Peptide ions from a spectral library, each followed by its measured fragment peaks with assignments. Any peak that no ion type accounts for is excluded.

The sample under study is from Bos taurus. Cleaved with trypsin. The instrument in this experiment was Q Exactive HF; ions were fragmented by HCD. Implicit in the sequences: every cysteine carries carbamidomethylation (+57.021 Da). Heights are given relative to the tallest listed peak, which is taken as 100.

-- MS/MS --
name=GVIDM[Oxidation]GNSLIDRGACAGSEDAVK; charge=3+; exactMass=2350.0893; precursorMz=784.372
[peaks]
147.113 = 25 y1 / 157.097 = 21 b2 / 317.219 = 14 y3 / 385.210 = 11 b4 / 639.314 = 18 b7-CH4SO / 668.303 = 14 y13++ / 668.803 = 17 y13++ isotope / 705.339 = 25 y7
724.849 = 28 y14++ / 726.344 = 11 b8-CH4SO / 763.039 = 18 prec-CH4SO+++ / 776.384 = 17 y8 / 781.392 = 22 y15++ / 824.900 = 39 y16++ / 881.925 = 19 y17++ / 910.437 = 88 y18++
936.419 = 12 y9 / 951.951 = 22 y19-CH4SO++ / 983.937 = 30 y19++ / 1032.958 = 23 y20-NH3++ / 1041.471 = 100 y20++ / 1098.006 = 25 y21++
Confidence: 99%